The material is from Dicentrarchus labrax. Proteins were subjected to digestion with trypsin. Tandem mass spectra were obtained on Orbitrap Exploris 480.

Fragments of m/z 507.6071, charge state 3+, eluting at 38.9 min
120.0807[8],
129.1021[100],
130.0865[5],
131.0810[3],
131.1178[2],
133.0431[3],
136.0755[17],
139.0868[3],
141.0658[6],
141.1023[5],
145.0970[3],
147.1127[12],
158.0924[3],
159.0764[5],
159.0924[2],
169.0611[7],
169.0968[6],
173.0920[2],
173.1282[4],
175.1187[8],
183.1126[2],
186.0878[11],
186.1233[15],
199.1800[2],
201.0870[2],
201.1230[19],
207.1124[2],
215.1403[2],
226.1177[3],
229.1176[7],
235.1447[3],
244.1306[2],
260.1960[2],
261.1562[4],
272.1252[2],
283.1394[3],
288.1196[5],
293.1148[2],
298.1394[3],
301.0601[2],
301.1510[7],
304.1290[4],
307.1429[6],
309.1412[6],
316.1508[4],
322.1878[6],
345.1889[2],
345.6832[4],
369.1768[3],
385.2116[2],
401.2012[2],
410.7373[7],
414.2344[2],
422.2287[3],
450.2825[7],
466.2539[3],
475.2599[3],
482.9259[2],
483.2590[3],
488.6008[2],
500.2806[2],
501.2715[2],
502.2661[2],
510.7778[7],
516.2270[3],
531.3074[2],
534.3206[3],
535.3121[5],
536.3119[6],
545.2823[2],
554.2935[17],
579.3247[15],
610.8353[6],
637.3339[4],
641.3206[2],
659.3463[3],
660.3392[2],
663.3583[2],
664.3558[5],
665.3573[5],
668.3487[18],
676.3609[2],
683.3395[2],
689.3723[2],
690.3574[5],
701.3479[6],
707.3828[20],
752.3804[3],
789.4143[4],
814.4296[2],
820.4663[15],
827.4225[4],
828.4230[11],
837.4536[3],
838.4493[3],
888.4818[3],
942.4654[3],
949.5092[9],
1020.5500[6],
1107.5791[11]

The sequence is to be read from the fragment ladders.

The precursor sits at m/z 507.6071 with charge 3+, so the neutral mass is 1519.799 Da.

y ladder (C-terminus first), start = water + proton (19.018):
y1 175.1187: +156.1009 = R
y2 322.1878: +147.0691 = F
y3 450.2825: +128.0947 = K
y4 579.3247: +129.0422 = E
y5 707.3828: +128.0581 = Q
y6 820.4663: +113.0835 = L/I
y7 949.5092: +129.0429 = E
y8 1020.5500: +71.0408 = A
y9 1107.5791: +87.0291 = S
Whole peptide (MH+) minus the last y ion: 413.23 = an unread stretch

b fragments, read from the N-terminus, starting with one proton (1.007):
b2 186.1233: +185.1160 = a gap that fits G + K (order open)
b3 301.1510: +115.0277 = D
b4 414.2344: +113.0834 = L/I
b5 501.2715: +87.0371 = S
b7 701.3479: +200.0764 = a gap that fits A + E (order open)
b8 814.4296: +113.0817 = L/I

Result: <gap 185.1160>DLSAELQEKFR, incomplete where a mass is shown. L stands for leucine or isoleucine, which have the same mass.

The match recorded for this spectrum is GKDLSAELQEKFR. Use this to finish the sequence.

Gap 185.1160 -> GK (185.116)
Peptide mass: 1519.799 Da (calculated).

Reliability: very high
Fragment assignments: 175.1187 [y(1)], 322.1878 [y(2)], 450.2825 [y(3)], 579.3247 [y(4)], 707.3828 [y(5)], 820.4663 [y(6)], 410.7373 [y(6)^2], 949.5092 [y(7)], 475.2599 [y(7)^2], 1020.5500 [y(8)], 510.7778 [y(8)^2], 1107.5791 [y(9)], 554.2935 [y(9)^2], 610.8353 [y(10)^2], 668.3487 [y(11)^2], 488.6008 [y(12)^3], 186.1233 [b(2)], 301.1510 [b(3)], 414.2344 [b(4)], 501.2715 [b(5)], 701.3479 [b(7)], 814.4296 [b(8)], 158.0924 [y(1)-NH3], 689.3723 [y(5)-H2O], 690.3574 [y(5)-NH3], 345.1889 [y(5)-H2O^2], 345.6832 [y(5)-NH3^2], 466.2539 [y(7)-H2O^2], 502.2661 [y(8)-NH3^2], 545.2823 [y(9)-H2O^2], 659.3463 [y(11)-H2O^2], 169.0968 [b(2)-NH3], 283.1394 [b(3)-H2O], 483.2590 [b(5)-H2O], 683.3395 [b(7)-H2O], 288.1196 [SAE internal], 298.1394 [DLS-H2O internal], 316.1508 [DLS internal], 401.2012 [LSAE internal], 120.0807 [immonium F]